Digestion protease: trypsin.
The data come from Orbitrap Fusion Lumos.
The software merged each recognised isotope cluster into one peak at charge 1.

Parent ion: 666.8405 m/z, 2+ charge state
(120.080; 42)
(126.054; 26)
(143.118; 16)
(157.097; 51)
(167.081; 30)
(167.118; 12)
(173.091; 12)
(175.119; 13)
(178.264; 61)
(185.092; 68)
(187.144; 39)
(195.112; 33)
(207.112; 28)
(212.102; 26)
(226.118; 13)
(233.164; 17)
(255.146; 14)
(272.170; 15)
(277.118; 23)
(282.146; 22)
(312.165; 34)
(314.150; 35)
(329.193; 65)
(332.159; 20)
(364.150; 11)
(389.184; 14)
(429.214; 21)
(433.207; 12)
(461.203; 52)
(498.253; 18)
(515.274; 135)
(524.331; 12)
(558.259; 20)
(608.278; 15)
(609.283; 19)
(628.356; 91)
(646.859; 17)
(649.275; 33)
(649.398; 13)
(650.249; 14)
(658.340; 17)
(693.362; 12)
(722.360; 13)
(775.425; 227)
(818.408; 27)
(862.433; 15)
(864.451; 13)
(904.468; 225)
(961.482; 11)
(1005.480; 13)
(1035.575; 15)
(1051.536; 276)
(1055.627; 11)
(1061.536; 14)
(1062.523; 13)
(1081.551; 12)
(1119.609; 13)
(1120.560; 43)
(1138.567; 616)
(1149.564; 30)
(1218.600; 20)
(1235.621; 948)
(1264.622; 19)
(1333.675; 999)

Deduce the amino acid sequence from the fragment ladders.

The precursor, m/z 666.8405 with charge state 2+, has neutral mass 1331.666 Da.

Reading from the C-terminal end, the y series starts at water plus a proton (19.018):
y1 175.119: +156.101 = R
y2 272.170: +97.051 = P
y3 329.193: +57.023 = G
y4 515.274: +186.081 = W
y5 628.356: +113.082 = L/I
y6 775.425: +147.069 = F
y7 904.468: +129.043 = E
y8 1051.536: +147.068 = F
y9 1138.567: +87.031 = S
y10 1235.621: +97.054 = P
Taking the last y ion from MH+ leaves 97.05 = P

b-ion ladder, read starting at the N-terminus, from a single proton (1.007):
b2 195.112: +194.105 = perhaps P + P
b3 282.146: +87.034 = S
b4 429.214: +147.068 = F
b5 558.259: +129.045 = E
b7 818.408: +260.149 = possibly F + L/I

Calculated mass 1331.666 Da; matched peptide PPSFEFLWGPR. The steps do not tell L from I, so the letters chosen there are not shown by the ladders.

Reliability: firm, 99%
Peaks accounted for: y1 = 175.119 | y2 = 272.170 | y3 = 329.193 | y4 = 515.274 | y5 = 628.356 | y6 = 775.425 | y7 = 904.468 | y8 = 1051.536 | y9 = 1138.567 | y10 = 1235.621 | b2 = 195.112 | b3 = 282.146 | b4 = 429.214 | b5 = 558.259 | b7 = 818.408 | y2-NH3 = 255.146 | y3-NH3 = 312.165 | y9-H2O = 1120.560 | y10-NH3 = 1218.600 | a2 = 167.118 | int(PS-CO) = 157.097 | int(PS-H2O) = 167.081 | int(PS) = 185.092 | int(FE) = 277.118 | int(PSF-H2O) = 314.150 | int(PSF) = 332.159 | int(SFE) = 364.150 | int(PSFE) = 461.203 | immonium F = 120.080